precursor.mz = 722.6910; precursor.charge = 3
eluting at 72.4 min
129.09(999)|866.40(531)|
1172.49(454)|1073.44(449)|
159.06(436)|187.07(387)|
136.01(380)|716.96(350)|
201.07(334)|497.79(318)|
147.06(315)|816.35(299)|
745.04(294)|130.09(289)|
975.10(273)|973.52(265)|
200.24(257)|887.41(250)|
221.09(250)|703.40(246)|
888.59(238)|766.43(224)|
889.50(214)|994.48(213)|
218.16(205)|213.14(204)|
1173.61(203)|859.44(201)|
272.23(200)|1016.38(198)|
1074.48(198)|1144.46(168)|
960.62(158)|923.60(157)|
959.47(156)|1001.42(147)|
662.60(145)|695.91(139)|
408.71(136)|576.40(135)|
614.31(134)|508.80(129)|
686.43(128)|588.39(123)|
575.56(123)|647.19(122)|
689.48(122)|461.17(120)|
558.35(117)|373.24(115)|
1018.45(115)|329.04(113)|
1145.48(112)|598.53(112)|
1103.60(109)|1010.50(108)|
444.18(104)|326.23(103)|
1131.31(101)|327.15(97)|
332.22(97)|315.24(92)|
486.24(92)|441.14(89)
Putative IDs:
* [-17.0265]-QRFQAMAAEGVKYLEENAK	99%
Mods: cyclisation to pyroglutamate on the N-terminus
Theoretical neutral mass: 2165.0575 Da
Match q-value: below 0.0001
Observed mass: 2165.051 Da
Peak labels:
129.09: y1-H2O
136.01: immonium Y
147.06: y1
201.07: y2-NH3
218.16: y2
272.23: b4++
332.22: y3
373.24: b6++
408.71: b7++
444.18: y4-NH3 or b8++
461.17: y4
497.79: y8++
508.80: b9++
614.31: b5
703.40: y6
716.96: precursor-H2O+++
816.35: b7
859.44: a8
866.40: y7
887.41: b8
975.10: b17++
994.48: y8
1001.42: b18-H2O++
1010.50: b18++
1016.38: b9
1073.44: b10
1074.48: b10 iso1
1172.49: b11
1173.61: b11 iso1

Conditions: For digestion, trypsin was used. Peptides were fragmented with HCD and the spectra were recorded on Orbitrap Fusion. Low-resolution MS/MS; allow 0.5 m/z on fragment masses.